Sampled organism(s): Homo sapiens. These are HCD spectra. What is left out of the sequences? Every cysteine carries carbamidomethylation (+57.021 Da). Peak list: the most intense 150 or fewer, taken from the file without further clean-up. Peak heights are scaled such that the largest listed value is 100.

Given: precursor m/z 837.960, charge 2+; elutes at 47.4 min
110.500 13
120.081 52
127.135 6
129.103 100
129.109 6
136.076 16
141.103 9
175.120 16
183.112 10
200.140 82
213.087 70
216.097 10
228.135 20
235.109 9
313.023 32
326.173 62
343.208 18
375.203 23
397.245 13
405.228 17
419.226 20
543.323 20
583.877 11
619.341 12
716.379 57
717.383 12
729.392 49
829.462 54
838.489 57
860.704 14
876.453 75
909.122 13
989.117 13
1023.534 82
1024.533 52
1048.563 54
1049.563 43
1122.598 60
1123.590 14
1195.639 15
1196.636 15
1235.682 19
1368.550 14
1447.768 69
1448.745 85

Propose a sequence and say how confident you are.
VKPDIVFFGESLPAR [90%]

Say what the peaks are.
y1 +R	175.120
y3 +PA	343.208
y5 +SL	543.323
y7 +GE	729.392
y8 +F	876.453
y9 +F	1023.534
y10 +V	1122.598
y11 +I	1235.682
y13 +PD	1447.768
prec-NH3(2+)	829.462
internal PDI	326.173
imm. F	120.081
y9 iso1	1024.533

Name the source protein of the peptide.
NAD-dependent protein deacetylase sirtuin-2 (SIRT2, Q8IXJ6), residues 228 to 242.